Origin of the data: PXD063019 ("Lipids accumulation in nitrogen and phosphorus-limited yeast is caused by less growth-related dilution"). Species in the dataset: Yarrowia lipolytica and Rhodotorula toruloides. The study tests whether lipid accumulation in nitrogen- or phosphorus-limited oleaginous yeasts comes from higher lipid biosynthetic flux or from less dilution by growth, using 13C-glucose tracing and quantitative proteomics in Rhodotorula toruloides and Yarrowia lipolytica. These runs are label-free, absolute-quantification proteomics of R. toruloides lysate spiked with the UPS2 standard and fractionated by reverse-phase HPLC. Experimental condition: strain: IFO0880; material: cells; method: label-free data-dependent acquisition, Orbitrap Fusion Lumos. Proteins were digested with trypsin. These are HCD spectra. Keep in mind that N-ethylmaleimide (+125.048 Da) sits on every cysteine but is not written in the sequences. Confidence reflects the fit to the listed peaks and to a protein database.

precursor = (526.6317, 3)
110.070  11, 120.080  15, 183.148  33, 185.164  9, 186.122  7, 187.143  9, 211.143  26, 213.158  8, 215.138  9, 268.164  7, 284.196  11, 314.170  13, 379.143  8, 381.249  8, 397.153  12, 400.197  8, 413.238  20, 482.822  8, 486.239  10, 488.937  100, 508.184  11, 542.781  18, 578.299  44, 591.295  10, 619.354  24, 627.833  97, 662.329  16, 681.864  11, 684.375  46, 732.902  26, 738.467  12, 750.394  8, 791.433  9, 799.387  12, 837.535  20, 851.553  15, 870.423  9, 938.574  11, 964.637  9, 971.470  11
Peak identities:
y5: 591.295
y6 +A: 662.329
y7 +H: 799.387
y7 2+: 400.197
y8 +A: 870.423
y9 +T: 971.470
y9 2+: 486.239
y10 2+ +L: 542.781
y11 2+ +A: 578.299
y12 2+ +V: 627.833
y13 2+ +I: 684.375
y14 2+ +P: 732.902
y14 3+: 488.937
b2 +LP: 211.143
a2: 183.148
internal IV-CO: 185.164
internal LT-CO: 187.143
internal IV: 213.158
internal LT: 215.138
internal IVA: 284.196
internal PIVA: 381.249
imm H: 110.070
Leading candidate: LPIVALTAHAMLGDR
Est. probability: 0.99
Mods: none
Bonds covered: 10 of 14
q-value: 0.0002
Precursor neutral mass: 1576.873 Da
Residues whose order the peaks leave open: M11-R15